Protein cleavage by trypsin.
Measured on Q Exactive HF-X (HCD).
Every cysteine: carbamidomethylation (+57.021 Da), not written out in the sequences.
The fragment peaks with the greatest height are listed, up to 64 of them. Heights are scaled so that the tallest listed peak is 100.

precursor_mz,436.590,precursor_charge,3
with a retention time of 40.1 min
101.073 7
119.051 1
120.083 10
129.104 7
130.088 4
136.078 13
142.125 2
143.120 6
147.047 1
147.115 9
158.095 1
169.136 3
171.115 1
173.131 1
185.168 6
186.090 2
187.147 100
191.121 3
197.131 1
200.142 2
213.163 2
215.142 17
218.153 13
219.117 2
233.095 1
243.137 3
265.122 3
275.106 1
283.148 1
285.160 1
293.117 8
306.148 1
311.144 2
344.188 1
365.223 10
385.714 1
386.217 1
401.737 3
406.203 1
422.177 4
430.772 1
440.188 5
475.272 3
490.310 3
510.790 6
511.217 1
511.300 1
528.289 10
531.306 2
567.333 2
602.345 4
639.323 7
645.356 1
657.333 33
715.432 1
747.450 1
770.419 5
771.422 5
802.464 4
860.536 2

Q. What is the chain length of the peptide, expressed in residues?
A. 11 amino acid residues.

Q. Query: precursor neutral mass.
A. It is 1306.748 Da, since (m/z − 1.00728) × 3 gives that value.

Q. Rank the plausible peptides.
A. YNAVLEKPFVK 99%

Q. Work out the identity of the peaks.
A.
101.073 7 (n/a)
119.051 1 (n/a)
120.083 10 (imm. F)
129.104 7 (y1-H2O)
130.088 4 (y1-NH3)
136.078 13 (imm. Y)
142.125 2 (n/a)
143.120 6 (n/a)
147.047 1 (n/a)
147.115 9 (y1)
158.095 1 (n/a)
169.136 3 (n/a)
171.115 1 (n/a)
173.131 1 (n/a)
185.168 6 (n/a)
186.090 2 (n/a)
187.147 100 (n/a)
191.121 3 (n/a)
197.131 1 (y3++)
200.142 2 (n/a)
213.163 2 (n/a)
215.142 17 (n/a)
218.153 13 (n/a)
219.117 2 (n/a)
233.095 1 (n/a)
243.137 3 (n/a)
265.122 3 (n/a)
275.106 1 (n/a)
283.148 1 (n/a)
285.160 1 (n/a)
293.117 8 (n/a)
306.148 1 (n/a)
311.144 2 (n/a)
344.188 1 (n/a)
365.223 10 (y6-H2O++)
385.714 1 (n/a)
386.217 1 (n/a)
401.737 3 (n/a)
406.203 1 (n/a)
422.177 4 (n/a)
430.772 1 (y7++)
440.188 5 (n/a)
475.272 3 (n/a)
490.310 3 (y4)
510.790 6 (n/a)
511.217 1 (n/a)
511.300 1 (n/a)
528.289 10 (n/a)
531.306 2 (n/a)
567.333 2 (n/a)
602.345 4 (n/a)
639.323 7 (n/a)
645.356 1 (n/a)
657.333 33 (n/a)
715.432 1 (n/a)
747.450 1 (y6)
770.419 5 (n/a)
771.422 5 (n/a)
802.464 4 (n/a)
860.536 2 (y7)
Likely co-fragmented peptide: TLEYFAK, 2+, precursor 436.24. Ions: 215.14 is b2, 218.15 is y2, 344.19 is b3, 528.29 is y4, 657.33 is y5, 770.42 is y6